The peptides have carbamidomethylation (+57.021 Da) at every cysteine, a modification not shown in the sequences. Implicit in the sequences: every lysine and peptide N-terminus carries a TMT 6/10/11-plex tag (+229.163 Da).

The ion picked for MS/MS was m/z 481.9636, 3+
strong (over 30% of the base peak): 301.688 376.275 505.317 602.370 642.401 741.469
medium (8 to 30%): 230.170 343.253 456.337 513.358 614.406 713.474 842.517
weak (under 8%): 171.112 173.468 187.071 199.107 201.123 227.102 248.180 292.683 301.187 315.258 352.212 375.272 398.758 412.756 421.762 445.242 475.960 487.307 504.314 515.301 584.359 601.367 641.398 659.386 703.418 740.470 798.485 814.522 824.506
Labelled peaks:
376.275 y1+ +K
505.317 y2+ +E
602.370 y3+ +P
301.688 y3++
703.418 y4+ +T
352.212 y4++
343.253 b1+ +I
456.337 b2+ +L
513.358 b3+ +G
642.401 b4+ +E
741.469 b5+ +V
842.517 b6+ +T
487.307 y2-H2O+
584.359 y3-H2O+
292.683 y3-H2O++
824.506 b6-H2O+
315.258 a1+
614.406 a4+
713.474 a5+
814.522 a6+
475.960 p-H2O+++
171.112 internal LG
187.071 internal GE
199.107 internal TP
201.123 internal VT
227.102 internal PE
230.170 whole tag
Peptide candidates:
1) ILGEVTPEK (0.99)
Molecular formula: C60[13C]8H116N12[15N]2O19 | Theoretical neutral mass: 1442.8750 Da | Mass error: -4.2 ppm | Share of listed intensity explained: 93% | Source protein: GMP synthase [glutamine-hydrolyzing] (CTHT_0036600, G0S7K1)

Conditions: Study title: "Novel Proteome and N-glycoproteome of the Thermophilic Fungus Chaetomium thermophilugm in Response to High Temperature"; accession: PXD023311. organism=Thermochaetoides thermophila. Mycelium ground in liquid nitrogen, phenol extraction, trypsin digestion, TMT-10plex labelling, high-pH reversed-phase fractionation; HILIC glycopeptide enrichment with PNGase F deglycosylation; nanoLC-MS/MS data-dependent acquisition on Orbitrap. Digestion: trypsin. Mass spectrometer Q Exactive Plus, fragmentation HCD.